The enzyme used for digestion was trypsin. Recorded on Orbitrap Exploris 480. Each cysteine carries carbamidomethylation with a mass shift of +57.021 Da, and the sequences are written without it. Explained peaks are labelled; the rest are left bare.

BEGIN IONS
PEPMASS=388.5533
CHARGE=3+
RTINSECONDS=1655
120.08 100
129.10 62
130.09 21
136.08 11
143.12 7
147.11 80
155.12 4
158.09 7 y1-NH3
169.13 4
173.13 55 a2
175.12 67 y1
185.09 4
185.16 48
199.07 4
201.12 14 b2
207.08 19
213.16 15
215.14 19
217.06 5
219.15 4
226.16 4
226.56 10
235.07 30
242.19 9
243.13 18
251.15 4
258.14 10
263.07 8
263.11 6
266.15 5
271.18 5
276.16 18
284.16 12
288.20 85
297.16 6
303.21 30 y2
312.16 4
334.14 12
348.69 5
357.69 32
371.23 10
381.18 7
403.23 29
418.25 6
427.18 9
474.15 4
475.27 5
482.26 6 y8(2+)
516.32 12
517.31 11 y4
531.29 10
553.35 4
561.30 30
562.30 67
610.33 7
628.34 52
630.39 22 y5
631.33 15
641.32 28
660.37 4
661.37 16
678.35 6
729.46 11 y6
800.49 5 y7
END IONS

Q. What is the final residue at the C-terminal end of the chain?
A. R (arginine).

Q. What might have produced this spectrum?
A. TVM(+31.99)AVLVDKR [0.90]

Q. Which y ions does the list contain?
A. y1, y2, y4, y5, y6, y7 and y8.

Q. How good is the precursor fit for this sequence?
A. Expected m/z 388.5533; deviation +0.1 ppm.

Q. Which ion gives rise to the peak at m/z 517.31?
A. The m/z 517.31 peak is y4, meaning the last 4 residues (VDKR), charge 1+.